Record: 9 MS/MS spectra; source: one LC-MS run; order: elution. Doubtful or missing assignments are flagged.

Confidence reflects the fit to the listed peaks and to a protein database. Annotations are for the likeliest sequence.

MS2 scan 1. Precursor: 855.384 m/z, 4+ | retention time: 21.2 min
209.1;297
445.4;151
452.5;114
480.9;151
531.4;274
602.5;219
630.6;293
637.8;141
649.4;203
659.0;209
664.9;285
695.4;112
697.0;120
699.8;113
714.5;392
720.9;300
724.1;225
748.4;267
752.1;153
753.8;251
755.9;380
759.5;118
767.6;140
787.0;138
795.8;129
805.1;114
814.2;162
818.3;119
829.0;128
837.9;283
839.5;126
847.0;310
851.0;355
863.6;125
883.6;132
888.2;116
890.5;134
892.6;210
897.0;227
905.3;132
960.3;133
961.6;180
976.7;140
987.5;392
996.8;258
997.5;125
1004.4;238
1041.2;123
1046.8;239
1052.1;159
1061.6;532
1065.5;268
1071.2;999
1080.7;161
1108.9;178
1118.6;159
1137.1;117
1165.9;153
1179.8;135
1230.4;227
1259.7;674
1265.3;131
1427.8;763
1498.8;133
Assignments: b2 209.1, b9++ 445.4, b10++ 480.9, b13++ 602.5, y12++ 630.6, b14++ 637.8, y6 649.4, b22+++ 664.9, b8 695.4, y21+++ or b23+++ 697.0, y14++ 714.5, b24+++ 720.9, b16++ 724.1, y7 748.4, b17++ 767.6, b18-H2O++ or b26+++ 787.0, y16++ 814.2, b19++ 839.5, precursor-H2O++++ 851.0, y8 863.6, b20++ 897.0, b22++ 996.8, y32+++ 1004.4, y10 1061.6, y34+++ 1071.2, b24++ 1080.7, y23++ 1108.9, b26++ 1179.8, y26++ 1230.4, y12 1259.7, y14 1427.8, y15 1498.8
Assignment: AHAEGGGDH[Carbamidomethyl]AGADAGDSGSDKAPAPTPTDVGSSDRK, 40%; or AHAEGGGD[Carbamidomethyl]HAGADAGDSGSDKAPAPTPTDVGSSDRK, 10%; or AHAEGGGDHAGAD[Carbamidomethyl]AGDSGSDKAPAPTPTDVGSSDRK, 5%; or AHAE[Carbamidomethyl]GGGDHAGADAGDSGSDKAPAPTPTDVGSSDRK, 5%
Positional isomers that this scan does not fully resolve.

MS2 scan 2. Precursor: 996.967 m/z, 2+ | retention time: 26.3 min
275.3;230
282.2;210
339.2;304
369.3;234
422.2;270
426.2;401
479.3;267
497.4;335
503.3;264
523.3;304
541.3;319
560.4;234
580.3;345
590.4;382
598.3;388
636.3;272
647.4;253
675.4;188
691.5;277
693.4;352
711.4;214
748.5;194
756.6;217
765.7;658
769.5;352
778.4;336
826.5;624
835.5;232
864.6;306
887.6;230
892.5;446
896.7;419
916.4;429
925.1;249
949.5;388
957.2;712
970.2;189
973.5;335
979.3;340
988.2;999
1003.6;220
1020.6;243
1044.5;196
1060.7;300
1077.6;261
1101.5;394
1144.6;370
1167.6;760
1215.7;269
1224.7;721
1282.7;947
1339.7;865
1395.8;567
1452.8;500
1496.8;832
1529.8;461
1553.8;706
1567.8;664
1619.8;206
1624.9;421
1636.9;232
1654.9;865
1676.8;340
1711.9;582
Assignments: b3 339.2, b4 426.2, b5-H2O 479.3, b5 497.4, y5 503.3, b6-H2O 580.3, y6 590.4, b6 598.3, y7 691.5, b7-H2O 693.4, b7 711.4, y8 778.4, b8 826.5, y17-H2O++ 887.6, y9 892.5, y17++ 896.7, b9 973.5, precursor-H2O++ 988.2, y10-NH3 1003.6, y10 1020.6, b10 1101.5, y11 1167.6, b11 1215.7, y12 1282.7, y13 1395.8, y14 1496.8, y15 1567.8, y16-H2O 1636.9, y16 1654.9, b16 1676.8
Assignment: [Carbamidomethyl]-GSHSATLDFQNSTSGEVAK, 60%; or GSH[Carbamidomethyl]SATLDFQNSTSGEVAK, 15%
Positional isomers that this scan does not fully resolve.

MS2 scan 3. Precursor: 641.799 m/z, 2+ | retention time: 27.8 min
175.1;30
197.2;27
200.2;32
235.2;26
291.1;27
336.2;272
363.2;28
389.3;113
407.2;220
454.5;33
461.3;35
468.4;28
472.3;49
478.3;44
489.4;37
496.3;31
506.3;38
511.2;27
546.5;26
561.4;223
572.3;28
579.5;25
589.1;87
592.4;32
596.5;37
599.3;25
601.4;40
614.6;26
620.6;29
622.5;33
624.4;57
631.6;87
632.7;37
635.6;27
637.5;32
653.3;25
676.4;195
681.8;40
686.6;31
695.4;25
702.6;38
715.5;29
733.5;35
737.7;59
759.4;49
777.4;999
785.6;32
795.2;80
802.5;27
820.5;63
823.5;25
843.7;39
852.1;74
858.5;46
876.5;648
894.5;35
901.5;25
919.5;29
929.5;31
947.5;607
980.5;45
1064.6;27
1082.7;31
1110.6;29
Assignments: y1 175.1, b3 336.2, y3 389.3, b4 407.2, a5 478.3, b5-NH3 489.4, b5 506.3, y5 561.4, y6 676.4, y7-H2O 759.4, y7 777.4, y8-H2O 858.5, y8 876.5, b9 894.5, y9-H2O 929.5, y9 947.5, y10 1110.6
Assignment: N[Deamidated]GYAVTDGDLTR, 98%
Modifications: deamidation on N1
Backbone bonds with an ion: 8 of 11
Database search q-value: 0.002

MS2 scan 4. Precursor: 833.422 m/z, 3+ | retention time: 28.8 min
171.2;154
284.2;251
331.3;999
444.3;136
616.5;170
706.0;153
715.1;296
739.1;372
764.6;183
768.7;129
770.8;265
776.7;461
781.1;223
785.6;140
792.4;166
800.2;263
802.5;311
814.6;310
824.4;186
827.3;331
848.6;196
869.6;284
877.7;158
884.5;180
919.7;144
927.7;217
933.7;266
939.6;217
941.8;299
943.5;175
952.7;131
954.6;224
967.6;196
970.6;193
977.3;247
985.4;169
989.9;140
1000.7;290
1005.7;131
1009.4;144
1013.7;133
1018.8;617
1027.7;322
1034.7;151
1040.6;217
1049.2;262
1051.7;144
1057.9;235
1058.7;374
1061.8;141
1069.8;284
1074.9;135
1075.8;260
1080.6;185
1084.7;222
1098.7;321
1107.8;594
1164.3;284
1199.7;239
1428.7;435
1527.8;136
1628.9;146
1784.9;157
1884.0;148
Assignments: b2 171.2, b3 284.2, y3 331.3, y4 444.3, y6 616.5, y13-H2O++ or y19+++ 706.0, y13++ 715.1, y20+++ 739.1, y14++ 764.6, y21+++ 776.7, y7-NH3 785.6, y22+++ 800.2, y7 802.5, y15++ 814.6, precursor-H2O+++ 827.3, b16++ 848.6, b8 869.6, y8 939.6, b17++ 941.8, b9 970.6, b18++ 977.3, y18++ 1000.7, b19-H2O++ 1018.8, b19++ 1027.7, y9 1040.6, y19-H2O++ 1049.2, b10-H2O 1051.7, y19++ 1057.9, b10 1069.8, y20-H2O++ or a11 1098.7, y20++ 1107.8, y21++ 1164.3, y22++ 1199.7, y13 1428.7, y14 1527.8, y15 1628.9
Assignment: VAIVDDKQTVGGNC[Carbamidomethyl]THWATIPSK at M+1, 99%
Modifications: carbamidomethylation on C14
Backbone bonds with an ion: 15 of 22
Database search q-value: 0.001

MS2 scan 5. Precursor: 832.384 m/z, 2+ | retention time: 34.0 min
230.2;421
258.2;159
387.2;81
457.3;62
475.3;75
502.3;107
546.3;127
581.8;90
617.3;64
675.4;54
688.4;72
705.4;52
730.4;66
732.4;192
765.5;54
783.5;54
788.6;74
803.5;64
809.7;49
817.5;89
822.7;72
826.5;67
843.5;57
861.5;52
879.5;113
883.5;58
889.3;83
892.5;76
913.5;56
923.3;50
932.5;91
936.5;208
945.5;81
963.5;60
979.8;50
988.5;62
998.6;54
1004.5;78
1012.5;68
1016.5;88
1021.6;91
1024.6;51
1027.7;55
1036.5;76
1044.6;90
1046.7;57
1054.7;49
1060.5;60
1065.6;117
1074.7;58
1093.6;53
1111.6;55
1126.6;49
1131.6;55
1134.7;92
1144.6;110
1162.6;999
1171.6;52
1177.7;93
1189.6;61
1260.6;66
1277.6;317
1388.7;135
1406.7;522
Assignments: a2 230.2, b2 258.2, b3 387.2, y4-H2O 457.3, y4 475.3, b4 502.3, y5 546.3, y10++ 581.8, y6 732.4, y7-H2O 861.5, y7 879.5, b8 932.5, y8 936.5, y9 1065.6, y10-H2O 1144.6, y10 1162.6, b10-H2O 1171.6, b10 1189.6, y11-NH3 1260.6, y11 1277.6, y12-H2O 1388.7, y12 1406.7
Assignment: [Carbamidomethyl]-SIEDPEGFWAEQAK, 40%

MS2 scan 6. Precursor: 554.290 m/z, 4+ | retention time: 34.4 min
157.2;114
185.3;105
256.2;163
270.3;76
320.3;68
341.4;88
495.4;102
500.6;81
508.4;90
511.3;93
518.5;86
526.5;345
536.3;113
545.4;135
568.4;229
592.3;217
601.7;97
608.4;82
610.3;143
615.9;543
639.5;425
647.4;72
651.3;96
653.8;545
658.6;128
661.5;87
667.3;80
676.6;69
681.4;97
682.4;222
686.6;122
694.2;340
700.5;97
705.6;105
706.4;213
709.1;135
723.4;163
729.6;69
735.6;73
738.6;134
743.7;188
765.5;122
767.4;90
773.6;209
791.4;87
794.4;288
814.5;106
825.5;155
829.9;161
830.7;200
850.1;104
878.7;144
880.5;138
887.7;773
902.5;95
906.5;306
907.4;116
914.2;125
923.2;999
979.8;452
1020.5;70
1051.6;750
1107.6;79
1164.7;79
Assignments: b2 157.2, b3 256.2, y7++ 320.3, y5 511.3, y11++ 526.5, y6 568.4, y17+++ 592.3, y18+++ 615.9, y7 639.5, y13++ 651.3, y19+++ 653.8, y21+++ 705.6, y14++ 709.1, b14-H2O++ 729.6, y8 or b14++ 738.6, y15++ 773.6, b16-H2O++ 814.5, y9 825.5, y16++ 829.9, y17++ 887.7, y18-H2O++ 914.2, y18++ 923.2, y19++ 979.8, y11 1051.6, y12 1164.7
Assignment: VGVLADLEDHIPESVAGHGVAK at M+1, 90%
Modifications: none
Backbone bonds with an ion: 15 of 21
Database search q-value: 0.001

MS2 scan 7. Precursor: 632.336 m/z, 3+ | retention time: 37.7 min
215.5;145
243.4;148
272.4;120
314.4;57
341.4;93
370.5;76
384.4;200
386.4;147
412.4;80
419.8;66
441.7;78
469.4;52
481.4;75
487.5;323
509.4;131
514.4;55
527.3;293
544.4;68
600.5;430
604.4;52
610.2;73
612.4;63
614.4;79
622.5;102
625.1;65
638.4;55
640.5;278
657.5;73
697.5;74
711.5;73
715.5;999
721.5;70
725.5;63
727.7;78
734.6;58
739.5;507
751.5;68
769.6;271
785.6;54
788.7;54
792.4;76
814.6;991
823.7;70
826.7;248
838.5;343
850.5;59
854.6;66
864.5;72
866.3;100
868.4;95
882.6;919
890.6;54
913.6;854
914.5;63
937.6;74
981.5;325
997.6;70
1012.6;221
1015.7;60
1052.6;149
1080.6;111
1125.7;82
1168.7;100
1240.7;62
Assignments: b2 243.4, y2 272.4, y3 386.4, y4-H2O 469.4, y4 487.5, y5 600.5, y6-H2O 697.5, y6 715.5, b8-H2O 751.5, b8 769.6, y7 814.6, y16++ 826.7, b9-H2O 864.5, b9 882.6, y8 913.6, y8 isotope 914.5, b10 981.5, y9 1012.6, b11 1080.6, y10 1125.7, y11 1240.7
Assignment: IEPGADADLVVVDLTNPR at M+1, 99%
Modifications: none
Backbone bonds with an ion: 11 of 17
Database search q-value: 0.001

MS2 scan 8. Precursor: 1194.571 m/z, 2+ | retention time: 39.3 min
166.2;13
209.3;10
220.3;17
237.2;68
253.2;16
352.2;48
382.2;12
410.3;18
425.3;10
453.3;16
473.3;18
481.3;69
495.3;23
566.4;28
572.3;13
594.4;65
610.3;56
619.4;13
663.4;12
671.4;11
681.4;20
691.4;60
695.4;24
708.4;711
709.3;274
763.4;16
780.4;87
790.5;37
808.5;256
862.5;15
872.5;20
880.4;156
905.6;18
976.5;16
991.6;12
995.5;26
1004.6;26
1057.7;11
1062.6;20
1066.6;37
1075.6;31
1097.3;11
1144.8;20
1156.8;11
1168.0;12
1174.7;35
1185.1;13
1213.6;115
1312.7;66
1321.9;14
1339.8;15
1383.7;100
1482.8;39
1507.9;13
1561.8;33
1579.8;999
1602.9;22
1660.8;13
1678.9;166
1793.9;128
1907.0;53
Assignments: a2 209.3, b2 237.2, b3 352.2, y3 425.3, b4 481.3, a5 566.4, b5 594.4, a6 681.4, y5 708.4, a7 780.4, b7 808.5, y7 880.4, y8 995.5, b9 1004.6, y9 1066.6, b10 1075.6, b11 1174.7, y10 1213.6, y11 1312.7, y12 1383.7, y13 1482.8, y14-H2O 1561.8, y14 1579.8, y15 1678.9, y16 1793.9, y17 1907.0
Assignment: VHDELDVPVAVFADGDPWSYR at M+1, 99%
Modifications: none
Backbone bonds with an ion: 15 of 20
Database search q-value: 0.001

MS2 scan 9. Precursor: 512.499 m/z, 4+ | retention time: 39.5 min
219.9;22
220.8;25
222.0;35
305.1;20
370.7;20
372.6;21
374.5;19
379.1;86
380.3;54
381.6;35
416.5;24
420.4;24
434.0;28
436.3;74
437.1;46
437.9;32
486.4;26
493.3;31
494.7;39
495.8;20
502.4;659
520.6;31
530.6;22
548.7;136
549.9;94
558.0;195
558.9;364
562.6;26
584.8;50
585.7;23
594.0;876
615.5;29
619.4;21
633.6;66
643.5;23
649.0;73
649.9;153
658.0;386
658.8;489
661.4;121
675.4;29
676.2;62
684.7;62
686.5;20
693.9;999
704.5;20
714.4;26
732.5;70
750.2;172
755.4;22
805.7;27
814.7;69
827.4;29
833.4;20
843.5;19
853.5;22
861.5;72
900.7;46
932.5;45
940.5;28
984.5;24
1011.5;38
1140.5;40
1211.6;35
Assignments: y9++ 558.0, y11++ 658.0, b6 661.4, b7-H2O 714.4, b7 732.5, y13++ 750.2, y6 755.4, y14++ 814.7, b8-H2O 843.5, y7-NH3 853.5, b8 861.5, y16++ 900.7, b9 932.5, y8-NH3 984.5
Assignment: FVGDEIAEAIMDATHRDR at M+1, 99%
Modifications: none
Backbone bonds with an ion: 8 of 17
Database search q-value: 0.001

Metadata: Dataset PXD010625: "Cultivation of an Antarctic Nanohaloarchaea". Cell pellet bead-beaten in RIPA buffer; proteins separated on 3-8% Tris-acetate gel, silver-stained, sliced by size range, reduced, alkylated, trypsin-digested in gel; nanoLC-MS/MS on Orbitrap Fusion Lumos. Conditions of this sample: run type: fraction series; organism: Candidatus Nanohaloarchaeum antarcticus with Halorubrum lacusprofundi (enrichment co-culture); material: cells (whole cell protein extract); extract: SDS-PAGE gel slice, in-gel trypsin digest; fraction: gel slice 52-95 kDa. The proteins were cleaved with trypsin. Run on Orbitrap Fusion Lumos. Fragments were measured at unit resolution, so match them within 0.5 m/z.